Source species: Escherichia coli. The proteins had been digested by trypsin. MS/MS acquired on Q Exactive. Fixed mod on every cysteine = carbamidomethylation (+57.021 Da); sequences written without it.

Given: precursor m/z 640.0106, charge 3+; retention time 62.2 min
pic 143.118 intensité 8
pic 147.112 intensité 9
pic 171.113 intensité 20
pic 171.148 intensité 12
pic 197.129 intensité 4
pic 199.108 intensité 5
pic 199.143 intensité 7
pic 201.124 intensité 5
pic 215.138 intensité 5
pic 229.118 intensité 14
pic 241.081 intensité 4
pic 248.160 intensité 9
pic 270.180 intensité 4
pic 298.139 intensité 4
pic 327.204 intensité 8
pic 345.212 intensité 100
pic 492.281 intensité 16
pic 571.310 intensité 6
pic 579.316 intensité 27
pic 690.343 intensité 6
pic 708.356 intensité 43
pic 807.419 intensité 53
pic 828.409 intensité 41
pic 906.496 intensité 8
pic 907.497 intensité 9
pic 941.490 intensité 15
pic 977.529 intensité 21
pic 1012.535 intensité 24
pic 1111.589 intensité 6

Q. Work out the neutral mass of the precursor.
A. Taking the proton mass 1.00728 off the m/z and then multiplying by 3 gives 1917.010 Da.

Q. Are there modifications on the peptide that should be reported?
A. Negative.

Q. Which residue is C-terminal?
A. Residue: lysine (K).

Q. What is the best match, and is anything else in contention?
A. VKDDLQELAVVESFPTK [99%]

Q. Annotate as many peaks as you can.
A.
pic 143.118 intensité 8 AV-CO internal
pic 147.112 intensité 9 y1
pic 171.113 intensité 20 AV internal
pic 171.148 intensité 12 VV-CO internal
pic 197.129 intensité 4 none
pic 199.108 intensité 5 PT internal
pic 199.143 intensité 7 VV internal
pic 201.124 intensité 5 DL-CO internal
pic 215.138 intensité 5 none
pic 229.118 intensité 14 DL internal
pic 241.081 intensité 4 none
pic 248.160 intensité 9 y2
pic 270.180 intensité 4 AVV internal
pic 298.139 intensité 4 none
pic 327.204 intensité 8 y3-H2O
pic 345.212 intensité 100 y3
pic 492.281 intensité 16 y4
pic 571.310 intensité 6 b5
pic 579.316 intensité 27 y5
pic 690.343 intensité 6 y6-H2O
pic 708.356 intensité 43 y6
pic 807.419 intensité 53 y7
pic 828.409 intensité 41 b7
pic 906.496 intensité 8 y8
pic 907.497 intensité 9 y8 isotope
pic 941.490 intensité 15 b8
pic 977.529 intensité 21 y9
pic 1012.535 intensité 24 b9
pic 1111.589 intensité 6 b10

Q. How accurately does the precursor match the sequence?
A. Calc. m/z 640.0104, error +0.2 ppm.